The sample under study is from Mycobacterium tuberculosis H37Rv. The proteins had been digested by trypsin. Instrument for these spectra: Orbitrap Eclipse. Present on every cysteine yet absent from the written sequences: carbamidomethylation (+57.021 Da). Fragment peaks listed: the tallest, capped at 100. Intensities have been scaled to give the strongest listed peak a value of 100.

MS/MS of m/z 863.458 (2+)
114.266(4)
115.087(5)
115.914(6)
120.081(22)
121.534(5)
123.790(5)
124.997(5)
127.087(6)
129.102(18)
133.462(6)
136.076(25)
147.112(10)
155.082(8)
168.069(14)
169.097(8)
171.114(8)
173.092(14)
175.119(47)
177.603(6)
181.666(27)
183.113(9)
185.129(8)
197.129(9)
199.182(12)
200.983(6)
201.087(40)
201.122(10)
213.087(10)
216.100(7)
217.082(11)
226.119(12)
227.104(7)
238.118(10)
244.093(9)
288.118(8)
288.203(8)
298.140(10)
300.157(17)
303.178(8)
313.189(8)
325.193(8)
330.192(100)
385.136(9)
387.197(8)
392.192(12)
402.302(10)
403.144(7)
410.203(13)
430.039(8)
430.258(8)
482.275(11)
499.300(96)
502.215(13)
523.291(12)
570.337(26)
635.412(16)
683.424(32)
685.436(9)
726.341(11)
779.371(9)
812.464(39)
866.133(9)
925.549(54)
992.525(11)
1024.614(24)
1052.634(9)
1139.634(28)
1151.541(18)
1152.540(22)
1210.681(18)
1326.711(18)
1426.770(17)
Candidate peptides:
1. AEVTDADVLELAPGLGR (prob. 98%)
Theoretical neutral mass: 1724.8945 Da
Bonds covered: 11 of 16
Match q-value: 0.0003
Protein: Possible methyltransferase (Methylase) (Rv2622, I6XES4)
Protein's organism: Mycobacterium tuberculosis
Measured neutral mass: 1724.901 Da
Fragment annotation:
175.119	y1
499.300	y5
570.337	y6
683.424	y7
812.464	y8
925.549	y9
1024.614	y10
1139.634	y11
1210.681	y12
1426.770	y14
201.087	b2
300.157	b3
482.275	y5-NH3
173.092	a2
127.087	internal PG-CO
155.082	internal PG
169.097	internal AP
171.114	internal GL
183.113	internal VT-H2O
185.129	internal LA
201.122	internal VT
217.082	internal TD
226.119	internal APG
288.118	internal TDA
403.144	internal TDAD